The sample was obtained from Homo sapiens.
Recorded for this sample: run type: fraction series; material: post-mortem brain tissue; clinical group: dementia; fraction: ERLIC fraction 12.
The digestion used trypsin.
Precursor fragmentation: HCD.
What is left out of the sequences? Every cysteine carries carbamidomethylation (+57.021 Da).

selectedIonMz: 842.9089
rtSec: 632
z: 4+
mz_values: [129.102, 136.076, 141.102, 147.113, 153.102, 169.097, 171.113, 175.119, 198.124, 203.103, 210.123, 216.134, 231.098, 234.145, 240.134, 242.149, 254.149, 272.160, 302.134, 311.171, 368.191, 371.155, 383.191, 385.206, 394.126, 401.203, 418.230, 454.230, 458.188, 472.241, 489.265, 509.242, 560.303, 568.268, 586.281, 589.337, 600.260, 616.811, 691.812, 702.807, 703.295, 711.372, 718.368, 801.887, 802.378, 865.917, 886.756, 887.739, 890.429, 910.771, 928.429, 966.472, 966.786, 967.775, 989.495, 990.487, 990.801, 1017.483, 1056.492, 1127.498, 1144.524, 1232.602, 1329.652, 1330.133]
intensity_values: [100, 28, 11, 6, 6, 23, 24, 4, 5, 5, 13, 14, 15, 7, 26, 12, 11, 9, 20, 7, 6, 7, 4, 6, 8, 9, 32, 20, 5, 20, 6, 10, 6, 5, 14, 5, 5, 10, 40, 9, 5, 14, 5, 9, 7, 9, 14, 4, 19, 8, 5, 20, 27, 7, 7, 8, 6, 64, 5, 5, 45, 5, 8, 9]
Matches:
- [Acetyl]-KTEAPAAPAAQETKSDGAPASDSKPGSSEAAPSSK (90%)
Modified residues: acetylation on the N-terminus; Monoisotopic mass: 3367.6016 Da; Cleavages seen: 14 of 34; Protein: Brain acid soluble protein 1 (BASP1, P80723); Protein positions: 150-184; Protein's organism: Homo sapiens; Neutral mass: 3367.606 Da; Residues whose order the peaks leave open: P5-A7, P8-D16, G17-A18, P19-D22, S23-K24, P25-E29, P32-S33
Annotation: y1-H2O+ = 129.102 | y1+ = 147.113 | b1+ = 171.113 | y2-H2O+ = 216.134 | y2+ = 234.145 | int APA = 240.134 | b2-H2O+ = 254.149 | b2+ = 272.160 | int TEA = 302.134 | int APAA = 311.171 | int PAAQ = 368.191 | int PASD = 371.155 | b3-H2O+ = 383.191 | b3+ = 401.203 | y4+ = 418.230 | b4-H2O+ = 454.230 | int PASDS = 458.188 | b4+ = 472.241 | y5+ = 489.265 | y11++ = 509.242 | y6+ = 560.303 | int PASDSK = 586.281 | y13++ = 616.811 | b7+ = 711.372 | y17++ = 801.887 | y19++ = 865.917 | y28+++ = 886.756 | y31+++ = 966.472 | y11+ = 1017.483 | y13+ = 1232.602